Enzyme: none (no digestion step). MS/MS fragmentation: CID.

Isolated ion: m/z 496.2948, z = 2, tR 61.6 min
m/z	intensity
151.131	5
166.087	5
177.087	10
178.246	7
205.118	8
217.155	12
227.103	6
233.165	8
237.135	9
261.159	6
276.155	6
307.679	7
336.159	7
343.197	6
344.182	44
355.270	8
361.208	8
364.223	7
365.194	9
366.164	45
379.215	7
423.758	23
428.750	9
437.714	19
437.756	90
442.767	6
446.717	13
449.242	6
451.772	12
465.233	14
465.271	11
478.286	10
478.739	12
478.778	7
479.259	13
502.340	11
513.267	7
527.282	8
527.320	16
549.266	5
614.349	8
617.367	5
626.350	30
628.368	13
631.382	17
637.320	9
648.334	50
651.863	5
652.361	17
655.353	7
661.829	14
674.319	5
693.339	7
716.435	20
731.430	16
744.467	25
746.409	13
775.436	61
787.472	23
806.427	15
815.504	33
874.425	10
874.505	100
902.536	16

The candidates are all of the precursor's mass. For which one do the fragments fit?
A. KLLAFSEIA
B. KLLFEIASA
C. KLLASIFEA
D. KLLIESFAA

B, that is, KLLFEIASA.

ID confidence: very strong, 99%
Identified fragments:
177.087: y2
307.679: b5-NH3++
343.197: y4-H2O
355.270: b3
361.208: y4
364.223: b6-NH3++
442.767: b8-H2O++
451.772: b8++
502.340: b4
631.382: b5
637.320: y6
744.467: b6
815.504: b7
902.536: b8
Looks chimeric with: FLKDLVASV (2+, m/z 496.29): y2 205.118, b2 261.159, y3 276.155, b5 617.367, b6 716.435, y7 731.430, b7 787.472, b8 874.505